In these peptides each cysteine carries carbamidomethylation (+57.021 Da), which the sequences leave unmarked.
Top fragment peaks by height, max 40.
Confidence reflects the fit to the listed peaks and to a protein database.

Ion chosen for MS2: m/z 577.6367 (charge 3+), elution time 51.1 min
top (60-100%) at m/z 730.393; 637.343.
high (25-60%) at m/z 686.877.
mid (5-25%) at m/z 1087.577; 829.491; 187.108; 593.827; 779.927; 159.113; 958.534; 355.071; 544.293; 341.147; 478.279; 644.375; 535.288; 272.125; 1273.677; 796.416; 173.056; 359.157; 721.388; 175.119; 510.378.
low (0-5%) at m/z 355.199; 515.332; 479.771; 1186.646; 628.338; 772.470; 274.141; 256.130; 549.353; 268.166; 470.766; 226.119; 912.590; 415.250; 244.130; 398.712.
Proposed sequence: GDVSVSVEEGKENLLR
Est. probability: 0.99
Precursor mass error: +2.1 ppm
Share of listed intensity explained: 89%
Bonds covered: 12 of 15
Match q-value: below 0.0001
Taxon: Cricetulus griseus
Measured neutral mass: 1729.888 Da
Interpreted peaks:
  159.113 internal VS-CO
  173.056 b2
  175.119 y1
  187.108 internal VS
  244.130 a3
  256.130 internal SVS-H2O
  272.125 b3
  274.141 internal SVS
  341.147 b4-H2O
  359.157 b4
  415.250 y7^2+
  470.766 y8-H2O^2+
  479.771 y8^2+
  515.332 y4
  535.288 y9-H2O^2+
  544.293 y9^2+
  593.827 y10^2+
  628.338 y11-H2O^2+
  637.343 y11^2+
  644.375 y5
  686.877 y12^2+
  721.388 y13-H2O^2+
  730.393 y13^2+
  772.470 y6
  779.927 y14^2+
  829.491 y7
  958.534 y8
  1087.577 y9
  1186.646 y10
  1273.677 y11

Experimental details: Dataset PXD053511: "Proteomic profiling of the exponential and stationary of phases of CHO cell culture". The sample was taken from Cricetulus griseus. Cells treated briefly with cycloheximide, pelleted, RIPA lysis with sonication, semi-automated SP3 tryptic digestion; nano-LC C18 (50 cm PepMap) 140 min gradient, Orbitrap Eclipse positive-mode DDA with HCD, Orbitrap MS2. Conditions of this sample: strain: CHO-K1GS (non-antibody producing); material: cell pellet; medium: CD FortiCHO with 4 mM L-glutamine; treatment: cycloheximide before harvest; dose: 100 µg/ml for 5 min; time: 96 h (exponential phase). Digestion enzyme: trypsin. Acquisition details: instrument Orbitrap Eclipse, fragmentation HCD.